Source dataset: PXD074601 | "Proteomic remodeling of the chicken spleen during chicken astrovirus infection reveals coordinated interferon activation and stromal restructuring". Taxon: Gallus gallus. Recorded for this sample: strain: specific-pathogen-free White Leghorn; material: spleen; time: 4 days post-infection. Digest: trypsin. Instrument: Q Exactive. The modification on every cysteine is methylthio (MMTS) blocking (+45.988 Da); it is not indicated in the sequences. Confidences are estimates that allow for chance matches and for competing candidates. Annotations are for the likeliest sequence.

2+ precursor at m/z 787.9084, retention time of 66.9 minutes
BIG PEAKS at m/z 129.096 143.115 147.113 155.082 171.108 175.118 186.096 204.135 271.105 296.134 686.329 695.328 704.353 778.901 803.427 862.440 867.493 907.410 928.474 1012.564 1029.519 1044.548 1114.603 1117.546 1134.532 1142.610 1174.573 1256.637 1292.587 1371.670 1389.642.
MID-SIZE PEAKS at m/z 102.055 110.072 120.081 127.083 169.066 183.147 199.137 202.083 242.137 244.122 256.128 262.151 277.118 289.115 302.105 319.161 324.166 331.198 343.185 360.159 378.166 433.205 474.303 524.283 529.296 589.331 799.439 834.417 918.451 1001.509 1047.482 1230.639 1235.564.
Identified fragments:
147.11	y_1 +K
204.14	y_2 +G
319.16	y_3 +N(+0.98)
433.21	y_4 +N
799.44	b_7
928.47	b_8 +E
1029.52	b_9 +T
1142.61	b_10 +I
1256.64	b_11 +N
1371.67	b_12 +N(+0.98)
778.90	p-H2O++
102.06	immonium E
Proposed peptide: RDEIATLETINN(+0.98)GK
Confidence: secure, 99%
Alternative assignments: none
Modified residues: deamidation on N12; Chemical formula: C65H111N19O26; Precursor mass error: +4.7 ppm; Intensity explained: 19%; Cleavages seen: 7 of 13; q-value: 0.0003; Taxon: Gallus gallus; Measured neutral mass: 1573.802 Da